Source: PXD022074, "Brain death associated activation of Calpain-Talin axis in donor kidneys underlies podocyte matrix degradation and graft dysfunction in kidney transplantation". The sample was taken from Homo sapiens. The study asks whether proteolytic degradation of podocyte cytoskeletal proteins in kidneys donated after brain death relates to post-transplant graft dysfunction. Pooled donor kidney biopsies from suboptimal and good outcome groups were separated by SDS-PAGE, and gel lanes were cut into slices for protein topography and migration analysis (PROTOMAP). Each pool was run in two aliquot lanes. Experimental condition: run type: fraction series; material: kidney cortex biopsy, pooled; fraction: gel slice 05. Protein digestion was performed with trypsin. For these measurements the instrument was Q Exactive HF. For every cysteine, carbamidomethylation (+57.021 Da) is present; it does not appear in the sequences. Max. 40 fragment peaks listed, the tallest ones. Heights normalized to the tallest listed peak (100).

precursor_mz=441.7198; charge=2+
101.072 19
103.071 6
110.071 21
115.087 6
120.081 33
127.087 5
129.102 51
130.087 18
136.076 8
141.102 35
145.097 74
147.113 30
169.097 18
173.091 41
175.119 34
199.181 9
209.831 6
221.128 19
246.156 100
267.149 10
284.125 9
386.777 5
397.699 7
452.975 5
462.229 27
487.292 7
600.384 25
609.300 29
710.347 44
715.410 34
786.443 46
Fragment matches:
175.119	y1 +R
246.156	y2 +A
462.229	y4 +TD
609.300	y5 +F
710.347	y6 +T
173.091	b2 +TA
145.097	a2
120.081	imm F
Top candidate: TATFTDAR
P(correct): 99%
Modified residues: none; Chemical formula: C37H59N11O14; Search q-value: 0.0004; From protein: ATP-binding cassette sub-family C member 4 (ABCC4, O15439); Protein positions: 265-272; Order not fixed by the main ion series: T1-A2, T5-D6